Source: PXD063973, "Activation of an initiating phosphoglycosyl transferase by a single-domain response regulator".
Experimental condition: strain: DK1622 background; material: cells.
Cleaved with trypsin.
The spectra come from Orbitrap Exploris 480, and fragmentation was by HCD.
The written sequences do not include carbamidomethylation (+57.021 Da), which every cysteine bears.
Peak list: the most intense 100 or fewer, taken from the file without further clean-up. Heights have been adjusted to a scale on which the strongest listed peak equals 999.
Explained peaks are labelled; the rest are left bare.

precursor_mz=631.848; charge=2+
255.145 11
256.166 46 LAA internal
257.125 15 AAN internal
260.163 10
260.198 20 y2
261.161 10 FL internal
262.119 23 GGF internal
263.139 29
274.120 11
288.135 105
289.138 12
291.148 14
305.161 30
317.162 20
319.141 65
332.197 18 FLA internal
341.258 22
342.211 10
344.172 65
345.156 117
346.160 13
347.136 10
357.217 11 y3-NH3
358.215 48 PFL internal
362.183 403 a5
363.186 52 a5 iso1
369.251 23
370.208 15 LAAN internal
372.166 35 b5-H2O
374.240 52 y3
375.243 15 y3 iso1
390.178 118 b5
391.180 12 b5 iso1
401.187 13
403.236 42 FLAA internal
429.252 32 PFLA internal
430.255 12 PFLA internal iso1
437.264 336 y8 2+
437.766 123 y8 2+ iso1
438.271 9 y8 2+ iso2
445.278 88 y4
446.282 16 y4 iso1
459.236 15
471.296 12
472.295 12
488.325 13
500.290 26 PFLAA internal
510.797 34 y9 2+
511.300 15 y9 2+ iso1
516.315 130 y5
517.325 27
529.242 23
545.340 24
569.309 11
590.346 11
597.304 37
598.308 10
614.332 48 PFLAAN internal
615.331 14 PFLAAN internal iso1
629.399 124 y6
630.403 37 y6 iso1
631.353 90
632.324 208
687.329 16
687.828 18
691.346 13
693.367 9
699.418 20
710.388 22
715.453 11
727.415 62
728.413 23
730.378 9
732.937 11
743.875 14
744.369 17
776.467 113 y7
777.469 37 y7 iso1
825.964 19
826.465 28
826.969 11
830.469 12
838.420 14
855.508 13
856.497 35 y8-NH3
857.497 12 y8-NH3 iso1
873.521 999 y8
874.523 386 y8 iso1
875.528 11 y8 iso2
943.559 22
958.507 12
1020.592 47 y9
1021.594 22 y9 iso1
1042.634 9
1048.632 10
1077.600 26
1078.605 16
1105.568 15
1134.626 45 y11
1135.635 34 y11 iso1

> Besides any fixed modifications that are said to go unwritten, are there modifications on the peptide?
No modifications to list.

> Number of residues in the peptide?
Number of residues: 13.

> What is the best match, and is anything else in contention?
GAGGFPFLAANLK (almost certain, 99%)

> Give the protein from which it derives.
5'-nucleotidase family protein (MXAN_2470, Q1D9I3), residues 158 to 170.